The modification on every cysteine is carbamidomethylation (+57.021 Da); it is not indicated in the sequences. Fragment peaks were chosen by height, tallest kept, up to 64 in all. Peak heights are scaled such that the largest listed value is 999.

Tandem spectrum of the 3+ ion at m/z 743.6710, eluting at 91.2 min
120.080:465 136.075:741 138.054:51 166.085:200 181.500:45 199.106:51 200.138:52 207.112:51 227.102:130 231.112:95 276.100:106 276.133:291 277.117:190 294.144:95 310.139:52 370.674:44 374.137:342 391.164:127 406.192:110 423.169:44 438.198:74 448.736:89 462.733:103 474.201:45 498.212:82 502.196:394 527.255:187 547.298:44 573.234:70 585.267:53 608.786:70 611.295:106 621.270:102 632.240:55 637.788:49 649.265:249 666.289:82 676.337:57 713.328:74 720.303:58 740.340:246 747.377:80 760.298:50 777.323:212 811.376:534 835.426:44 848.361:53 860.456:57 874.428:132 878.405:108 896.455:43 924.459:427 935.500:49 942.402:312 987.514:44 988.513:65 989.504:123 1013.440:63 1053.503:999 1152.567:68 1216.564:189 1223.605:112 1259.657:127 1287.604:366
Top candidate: AM[Oxidation]AAHLEALEYAPEM[Oxidation]QFQF
Probability: 0.99
Competing matches: -
Modified residues: oxidation on M2 and oxidation on M15
Calculated monoisotopic mass: 2227.9918 Da
Error: -0.3 ppm
Cleavages seen: 10 of 18
Organism: Pisum sativum
Neutral mass: 2227.991 Da
Marked peaks:
| m/z | ion |
|---|---|
| 120.080 | immonium F |
| 136.075 | immonium Y |
| 166.085 | y(1) |
| 199.106 | PE-CO internal |
| 227.102 | PE internal |
| 276.100 | M[Oxidation]Q internal |
| 276.133 | y(2)-H2O |
| 277.117 | y(2)-NH3 |
| 294.144 | y(2) |
| 370.674 | b(7)²⁺ |
| 374.137 | PEM[Oxidation] internal |
| 406.192 | b(8)²⁺ |
| 423.169 | M[Oxidation]QF internal |
| 462.733 | b(9)²⁺ |
| 498.212 | b(5) |
| 502.196 | PEM[Oxidation]Q internal |
| 527.255 | b(10)²⁺ |
| 547.298 | b(6)-CH4SO |
| 608.786 | b(11)²⁺ |
| 611.295 | b(6) |
| 649.265 | PEM[Oxidation]QF internal |
| 676.337 | b(7)-CH4SO |
| 740.340 | b(7) |
| 747.377 | b(8)-CH4SO |
| 777.323 | PEM[Oxidation]QFQ internal |
| 811.376 | b(8) |
| 860.456 | b(9)-CH4SO |
| 878.405 | y(7)-CH4SO |
| 924.459 | b(9) |
| 942.402 | y(7) |
| 989.504 | b(10)-CH4SO |
| 1013.440 | y(8) |
| 1053.503 | b(10) |
| 1152.567 | b(11)-CH4SO |
| 1216.564 | b(11) |
| 1223.605 | b(12)-CH4SO |
| 1287.604 | b(12) |

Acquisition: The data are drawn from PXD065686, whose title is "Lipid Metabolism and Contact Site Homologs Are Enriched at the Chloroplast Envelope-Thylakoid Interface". The biological source of the sample is Lathyrus oleraceus. Conditions of this sample: material: chloroplast membrane fraction; extract: sucrose gradient membrane fraction, in-gel tryptic digest. Digestion enzyme: trypsin. MS/MS acquired on Orbitrap Eclipse.